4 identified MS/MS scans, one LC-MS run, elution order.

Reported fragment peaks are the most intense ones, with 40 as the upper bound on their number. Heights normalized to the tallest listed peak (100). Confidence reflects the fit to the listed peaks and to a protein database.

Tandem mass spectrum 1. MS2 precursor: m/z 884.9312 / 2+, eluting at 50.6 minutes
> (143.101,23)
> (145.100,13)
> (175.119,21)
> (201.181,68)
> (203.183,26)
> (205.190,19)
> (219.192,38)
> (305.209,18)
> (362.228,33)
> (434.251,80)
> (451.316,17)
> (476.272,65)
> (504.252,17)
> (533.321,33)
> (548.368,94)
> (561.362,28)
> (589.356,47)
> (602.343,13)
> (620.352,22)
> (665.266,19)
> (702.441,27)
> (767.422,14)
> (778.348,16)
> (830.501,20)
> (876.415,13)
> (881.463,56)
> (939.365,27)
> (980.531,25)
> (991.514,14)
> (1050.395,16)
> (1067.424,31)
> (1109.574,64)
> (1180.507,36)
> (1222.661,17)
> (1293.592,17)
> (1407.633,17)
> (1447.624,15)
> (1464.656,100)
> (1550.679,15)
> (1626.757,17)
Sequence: [+304.2054]-GNLLQC[+58.0055]IC[+58.0055]TGNGR
Estimated probability: 0.90
Ion assignments: 175.119 [y1] | 305.209 [cleaved tag] | 362.228 [b1] | 476.272 [b2] | 504.252 [y5] | 561.362 [a3] | 589.356 [b3] | 665.266 [y6] | 702.441 [b4] | 778.348 [y7] | 830.501 [b5] | 876.415 [parent-NH3^2+] | 939.365 [y8] | 991.514 [b6] | 1050.395 [y9-NH3] | 1067.424 [y9] | 1180.507 [y10] | 1293.592 [y11] | 1407.633 [y12]
Probably co-isolated: [iTRAQ8plex]-EVSFNVEIPK[iTRAQ8plex] (2+), giving 451.316 [y1] | 533.321 [b2] | 548.368 [y2] | 620.352 [b3] | 767.422 [b4] | 881.463 [b5] | 980.531 [b6] | 1109.574 [b7] | 1222.661 [b8]

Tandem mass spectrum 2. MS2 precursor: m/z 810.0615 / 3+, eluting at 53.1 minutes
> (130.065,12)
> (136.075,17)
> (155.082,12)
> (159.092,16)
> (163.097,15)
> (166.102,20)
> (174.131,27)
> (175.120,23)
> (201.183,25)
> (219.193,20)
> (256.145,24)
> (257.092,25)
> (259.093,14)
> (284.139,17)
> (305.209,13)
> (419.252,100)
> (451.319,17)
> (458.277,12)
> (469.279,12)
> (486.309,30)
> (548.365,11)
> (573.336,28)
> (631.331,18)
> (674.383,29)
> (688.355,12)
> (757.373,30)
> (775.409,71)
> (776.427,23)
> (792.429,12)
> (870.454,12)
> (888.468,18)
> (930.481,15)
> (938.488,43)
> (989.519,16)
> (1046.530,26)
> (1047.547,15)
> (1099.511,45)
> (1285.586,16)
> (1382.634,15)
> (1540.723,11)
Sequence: [+304.2054]-NPDGSITGPWC[+58.0055]YTTSPTLR
Estimated probability: 0.90
Ion assignments: 136.075 [imm. Y] | 155.082 [internal GP] | 159.092 [imm. W] | 175.120 [y1] | 256.145 [internal PW-CO] | 284.139 [internal PW] | 419.252 [b1] | 469.279 [y4-NH3] | 486.309 [y4] | 573.336 [y5] | 631.331 [b3] | 674.383 [y6] | 688.355 [b4] | 757.373 [b5-H2O] | 870.454 [b6-H2O] | 888.468 [b6] | 938.488 [y8] | 989.519 [b7] | 1046.530 [b8] | 1099.511 [y9] | 1285.586 [y10] | 1382.634 [y11] | 1540.723 [y13]

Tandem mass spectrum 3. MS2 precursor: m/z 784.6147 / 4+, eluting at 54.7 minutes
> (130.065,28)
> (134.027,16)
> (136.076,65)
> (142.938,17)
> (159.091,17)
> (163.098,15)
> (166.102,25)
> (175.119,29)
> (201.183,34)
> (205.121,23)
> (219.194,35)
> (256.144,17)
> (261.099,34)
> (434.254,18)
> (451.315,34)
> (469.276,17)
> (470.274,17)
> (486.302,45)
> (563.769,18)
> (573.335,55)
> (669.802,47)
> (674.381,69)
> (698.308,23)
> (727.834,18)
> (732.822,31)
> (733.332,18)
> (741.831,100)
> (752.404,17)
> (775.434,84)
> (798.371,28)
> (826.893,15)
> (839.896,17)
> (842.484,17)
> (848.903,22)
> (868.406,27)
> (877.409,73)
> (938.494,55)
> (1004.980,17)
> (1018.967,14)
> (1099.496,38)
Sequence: [+304.2054]-ENFC[+58.0055]RNPDGSITGPWC[+58.0055]YTTSPTLR
Estimated probability: 0.90
Ion assignments: 136.076 [imm. Y] | 159.091 [imm. W] | 175.119 [y1] | 434.254 [b1] | 469.276 [y4-NH3] | 486.302 [y4] | 563.769 [b6^2+] | 573.335 [y5] | 669.802 [b8^2+] | 674.381 [y6] | 698.308 [b9^2+] | 732.822 [b10-H2O^2+] | 733.332 [b10-NH3^2+] | 741.831 [b10^2+] | 775.434 [y7] | 798.371 [b11^2+] | 839.896 [b12-H2O^2+] | 848.903 [b12^2+] | 868.406 [b13-H2O^2+] | 877.409 [b13^2+] | 938.494 [y8] | 1018.967 [b15^2+] | 1099.496 [y9]

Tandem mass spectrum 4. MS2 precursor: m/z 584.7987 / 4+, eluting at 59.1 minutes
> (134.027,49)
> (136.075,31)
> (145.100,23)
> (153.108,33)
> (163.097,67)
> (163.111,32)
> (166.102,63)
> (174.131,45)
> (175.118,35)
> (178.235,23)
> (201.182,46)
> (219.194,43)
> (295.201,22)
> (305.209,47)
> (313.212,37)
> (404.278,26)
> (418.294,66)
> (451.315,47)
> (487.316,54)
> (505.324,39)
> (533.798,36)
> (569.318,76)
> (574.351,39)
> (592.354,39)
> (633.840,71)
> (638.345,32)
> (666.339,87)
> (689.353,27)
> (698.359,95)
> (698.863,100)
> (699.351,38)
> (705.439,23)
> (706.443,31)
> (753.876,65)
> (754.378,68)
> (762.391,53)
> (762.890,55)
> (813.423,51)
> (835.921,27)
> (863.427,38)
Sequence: [+304.2054]-LSC[+58.0055]FQEEAPRPHYQLR
Estimated probability: 0.90
Ion assignments: 136.075 [imm. Y] | 175.118 [y1] | 418.294 [b1] | 487.316 [b2-H2O] | 505.324 [b2] | 533.798 [y8^2+] | 569.318 [y9^2+] | 633.840 [y10^2+] | 638.345 [a3] | 666.339 [b3] | 689.353 [y11-H2O^2+] | 698.359 [y11^2+] | 698.863 [y11^2+ isotope] | 699.351 [y5-NH3] | 753.876 [b10-NH3^2+] | 754.378 [b10-NH3^2+ isotope] | 762.391 [b10^2+] | 762.890 [b10^2+ isotope] | 813.423 [b4] | 835.921 [y13^2+]

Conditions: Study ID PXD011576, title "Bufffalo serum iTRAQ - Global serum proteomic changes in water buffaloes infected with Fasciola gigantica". The sample analysed here came from Bos taurus. Recorded for this sample: material: serum; extract: abundant protein depletion (ProteoMiner), tryptic peptides. Enzymatic digestion was performed using trypsin. The spectra come from LTQ Orbitrap, and fragmentation was by HCD.